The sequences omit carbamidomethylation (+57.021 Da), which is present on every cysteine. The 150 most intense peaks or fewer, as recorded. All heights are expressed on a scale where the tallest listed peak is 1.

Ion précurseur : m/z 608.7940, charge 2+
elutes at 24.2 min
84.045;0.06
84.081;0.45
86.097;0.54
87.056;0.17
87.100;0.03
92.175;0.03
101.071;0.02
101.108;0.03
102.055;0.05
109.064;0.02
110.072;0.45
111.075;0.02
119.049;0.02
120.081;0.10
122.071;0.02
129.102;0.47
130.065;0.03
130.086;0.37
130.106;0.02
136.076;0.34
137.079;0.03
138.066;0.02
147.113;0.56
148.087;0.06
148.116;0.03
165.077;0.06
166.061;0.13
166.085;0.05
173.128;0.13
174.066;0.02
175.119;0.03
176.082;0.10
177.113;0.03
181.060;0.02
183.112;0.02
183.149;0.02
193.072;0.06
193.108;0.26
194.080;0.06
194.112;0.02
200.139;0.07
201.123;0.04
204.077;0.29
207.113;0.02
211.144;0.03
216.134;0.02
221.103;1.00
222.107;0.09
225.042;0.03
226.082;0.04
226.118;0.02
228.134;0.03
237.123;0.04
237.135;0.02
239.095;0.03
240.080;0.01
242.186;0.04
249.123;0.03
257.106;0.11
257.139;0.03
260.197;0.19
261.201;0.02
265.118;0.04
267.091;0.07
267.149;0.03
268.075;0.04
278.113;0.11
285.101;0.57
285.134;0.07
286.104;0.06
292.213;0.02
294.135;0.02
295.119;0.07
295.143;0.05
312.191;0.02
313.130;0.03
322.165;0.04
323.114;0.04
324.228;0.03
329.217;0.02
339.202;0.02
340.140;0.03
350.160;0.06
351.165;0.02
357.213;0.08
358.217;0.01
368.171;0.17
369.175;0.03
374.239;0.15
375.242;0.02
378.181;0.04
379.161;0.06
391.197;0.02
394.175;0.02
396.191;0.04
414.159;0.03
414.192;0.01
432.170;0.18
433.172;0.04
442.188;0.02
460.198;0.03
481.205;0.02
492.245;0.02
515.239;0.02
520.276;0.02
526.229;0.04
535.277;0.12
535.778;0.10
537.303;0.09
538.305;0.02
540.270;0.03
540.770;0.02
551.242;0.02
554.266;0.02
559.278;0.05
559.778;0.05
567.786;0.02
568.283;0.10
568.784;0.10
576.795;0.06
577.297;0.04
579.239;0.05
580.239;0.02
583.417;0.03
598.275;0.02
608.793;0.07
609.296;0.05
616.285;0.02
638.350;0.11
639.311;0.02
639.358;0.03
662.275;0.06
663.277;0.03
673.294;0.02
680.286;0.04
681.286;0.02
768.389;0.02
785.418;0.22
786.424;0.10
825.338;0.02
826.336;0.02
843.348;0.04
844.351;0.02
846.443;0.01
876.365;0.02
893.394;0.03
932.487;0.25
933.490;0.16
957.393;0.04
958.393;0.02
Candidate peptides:
* M[Oxidation]HFFTYNLK (confidence 99%)
Mods: oxidation on M1; Elemental formula: C58H81N13O14S; Theoretical neutral mass: 1215.5747 Da; Precursor error: -1.0 ppm; Share of listed intensity explained: 76%; Bonds covered: 8 of 8; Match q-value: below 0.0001; Protein match: Extracellular protein (VSAL_II0252, B6EQM9); Protein positions: 298-306; Species: Aliivibrio salmonicida; Measured neutral mass: 1215.573 Da
Marked peaks: 221.103 b2-CH4SO, 285.101 b2, 147.113 y1, 86.097 Imm-L/I, 129.102 y1-H2O, 110.072 Imm-H, 84.081 Imm-K-NH3, 130.086 y1-NH3, 136.076 Imm-Y, 932.487 y7, 785.418 y6, 260.197 y2, 432.170 b3, 87.056 Imm-N, 368.171 b3-CH4SO, 933.490 y7 13C, 374.239 y3, 535.277 y8^2, 278.113 internal YN, 257.106 a2, 638.350 y5, 120.081 Imm-F, 535.778 y8^2 13C, 786.424 y6 13C, 537.303 y4, 222.107 b2-CH4SO 13C, 357.213 y3-NH3, 267.091 b2-H2O, 608.793 precursor^2, 285.134 internal HF, 200.139 internal NL-CO, 662.275 b5-H2O, 379.161 internal TYN, 576.795 precursor-CH4SO^2, 286.104 b2 13C, 295.143 internal FF, 609.296 precursor^2 13C, 579.239 b4, 957.393 b7, 433.172 b3 13C, 242.186 y2-H2O, 237.123 internal TY-CO, 378.181 internal FFT-H2O, 396.191 internal FFT, 680.286 b5, 265.118 internal TY, 577.297 precursor-CH4SO^2 13C, 526.229 internal FTYN, 843.348 b6, 257.139 internal HF-CO, 369.175 b3-CH4SO 13C, 101.108 Imm-K, 228.134 internal NL, 893.394 b7-CH4SO, 249.123 internal FT, 663.277 b5-H2O 13C, 87.100 Imm-L/I 13C, 137.079 Imm-Y 13C, 639.358 y5 13C, 148.116 y1 13C, 414.159 b3-H2O, 267.149 internal FF-CO, 551.242 a4, 130.106 y1-H2O 13C, 958.393 b7 13C, 261.201 y2 13C, 538.305 y4 13C, 825.338 b6-H2O, 844.351 b6 13C, 515.239 b4-CH4SO, 826.336 b6-H2O 13C, 375.242 y3 13C, 391.197 internal YNL, 520.276 y4-NH3, 111.075 Imm-H 13C, 580.239 b4 13C, 492.245 internal TYNL, 681.286 b5 13C, 768.389 y6-NH3, 616.285 b5-CH4SO, 358.217 y3-NH3 13C

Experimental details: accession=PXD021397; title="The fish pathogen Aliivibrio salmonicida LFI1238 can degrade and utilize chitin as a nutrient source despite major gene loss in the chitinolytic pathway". The sample is from Aliivibrio salmonicida LFI1238. Recorded for this sample: strain: LFI1238; medium: minimal medium with 1% beta-chitin as sole carbon source; time: mid-exponential phase. Protein digestion was performed with trypsin. Spectra were acquired by HCD fragmentation; the instrument was Q Exactive.